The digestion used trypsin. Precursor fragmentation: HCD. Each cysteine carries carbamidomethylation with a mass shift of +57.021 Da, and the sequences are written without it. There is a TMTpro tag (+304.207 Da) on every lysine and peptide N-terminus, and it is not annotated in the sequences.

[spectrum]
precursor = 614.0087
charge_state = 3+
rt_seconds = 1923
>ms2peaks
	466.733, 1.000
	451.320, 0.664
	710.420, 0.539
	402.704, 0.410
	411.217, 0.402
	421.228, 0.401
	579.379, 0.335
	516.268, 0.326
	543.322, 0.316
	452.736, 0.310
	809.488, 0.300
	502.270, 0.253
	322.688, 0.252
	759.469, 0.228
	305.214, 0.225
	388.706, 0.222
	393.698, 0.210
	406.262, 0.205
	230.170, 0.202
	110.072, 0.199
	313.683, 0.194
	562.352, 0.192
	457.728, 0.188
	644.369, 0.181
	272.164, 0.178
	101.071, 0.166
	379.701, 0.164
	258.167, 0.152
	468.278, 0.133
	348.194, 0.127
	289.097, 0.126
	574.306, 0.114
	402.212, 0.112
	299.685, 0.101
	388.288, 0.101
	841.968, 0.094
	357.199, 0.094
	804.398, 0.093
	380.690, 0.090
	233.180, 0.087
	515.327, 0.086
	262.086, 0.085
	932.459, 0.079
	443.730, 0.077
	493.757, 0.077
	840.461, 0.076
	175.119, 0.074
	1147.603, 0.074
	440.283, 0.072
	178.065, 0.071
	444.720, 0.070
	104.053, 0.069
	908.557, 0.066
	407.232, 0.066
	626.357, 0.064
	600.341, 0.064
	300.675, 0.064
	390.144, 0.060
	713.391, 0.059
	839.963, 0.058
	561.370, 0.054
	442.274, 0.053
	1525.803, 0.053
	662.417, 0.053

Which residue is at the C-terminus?
Lysine (K)

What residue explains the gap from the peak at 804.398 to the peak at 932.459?
The residue mass of glutamine (Q) is 128.059, which matches the gap of 128.061.

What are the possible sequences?
THTCQVVMQK
Estimated confidence: 0.99
Alternatives: none in contention

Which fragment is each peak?
* 451.320 = y1
* 579.379 = y2
* 710.420 = y3
* 809.488 = y4
* 908.557 = y5
* 406.262 = b1
* 543.322 = b2
* 272.164 = b2²⁺
* 644.369 = b3
* 322.688 = b3²⁺
* 804.398 = b4
* 402.704 = b4²⁺
* 932.459 = b5
* 466.733 = b5²⁺
* 516.268 = b6²⁺
* 561.370 = y2-H2O
* 562.352 = y2-NH3
* 626.357 = b3-H2O
* 313.683 = b3-H2O²⁺
* 393.698 = b4-H2O²⁺
* 457.728 = b5-H2O²⁺
* 515.327 = a2
* 262.086 = int TC
* 289.097 = int CQ
* 390.144 = int TCQ
* 101.071 = Imm-Q
* 104.053 = Imm-M
* 110.072 = Imm-H
* 305.214 = cleaved tag

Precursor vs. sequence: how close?
The error is +2.8 ppm relative to the theoretical m/z of 614.0070.

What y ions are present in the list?
y1, y2, y3, y4 and y5.

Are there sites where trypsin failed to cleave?
There are none.

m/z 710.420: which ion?
The identity of the m/z 710.420 peak is y3: the last 3 residues (MQK), charge 1+.